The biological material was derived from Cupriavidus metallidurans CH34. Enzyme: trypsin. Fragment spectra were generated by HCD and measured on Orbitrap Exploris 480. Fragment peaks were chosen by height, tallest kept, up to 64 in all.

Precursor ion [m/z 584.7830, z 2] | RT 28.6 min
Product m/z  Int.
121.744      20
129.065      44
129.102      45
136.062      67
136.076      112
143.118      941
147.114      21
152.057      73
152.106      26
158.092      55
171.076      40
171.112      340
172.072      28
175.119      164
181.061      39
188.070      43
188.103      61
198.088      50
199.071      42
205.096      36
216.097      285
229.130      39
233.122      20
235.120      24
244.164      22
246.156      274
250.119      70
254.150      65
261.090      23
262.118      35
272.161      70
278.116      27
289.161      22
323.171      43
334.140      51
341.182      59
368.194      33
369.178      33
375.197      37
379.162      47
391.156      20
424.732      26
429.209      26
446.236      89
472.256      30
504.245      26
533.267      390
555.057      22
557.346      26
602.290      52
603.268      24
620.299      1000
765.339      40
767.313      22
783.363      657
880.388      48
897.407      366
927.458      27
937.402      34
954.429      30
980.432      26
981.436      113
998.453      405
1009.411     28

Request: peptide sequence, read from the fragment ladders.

The precursor ion (m/z 584.7830, charge 2+) has a neutral mass of 1167.551 Da.

y series, read from the C-terminus, starting from water plus a proton (19.018):
y1 175.119: +156.101 = R
y2 246.156: +71.037 = A
y3 375.197: +129.041 = E
y4 446.236: +71.039 = A
y5 533.267: +87.031 = S
y6 620.299: +87.032 = S
y7 783.363: +163.064 = Y
y8 897.407: +114.044 = N
y9 998.453: +101.046 = T
From the end of the y ladder to the whole peptide (MH+): 170.11 = perhaps A + V, or G + L/I (order unknown)

Take a proton (1.007) as the start and read the b series from the N-terminus:
b2 171.112: +170.105 = perhaps A + V, or G + L/I (order unknown)
b3 272.161: +101.049 = T

These steps get as far as <170.105>TNYSSAEAR, leaving the gaps open.

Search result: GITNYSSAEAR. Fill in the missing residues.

The gap of 170.105 is GI, calculated 170.106.
Total: 1167.552 Da calculated, 1167.551 Da from the precursor.

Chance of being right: 99%
Fragment matches: Imm-Y (136.076), a2 (143.118), y1-NH3 (158.092), b2 (171.112), y1 (175.119), int TN-CO (188.103), int TN-H2O (198.088), int TN (216.097), y2-NH3 (229.130), a3 (244.164), y2 (246.156), int NY-CO (250.119), b3-H2O (254.150), b3 (272.161), int NY (278.116), b4-H2O (368.194), b4-NH3 (369.178), y3 (375.197), int TNY (379.162), y4-NH3 (429.209), y4 (446.236), y5 (533.267), y6-H2O (602.290), y6-NH3 (603.268), y6 (620.299), y7 (783.363), y8 (897.407), y9 (998.453)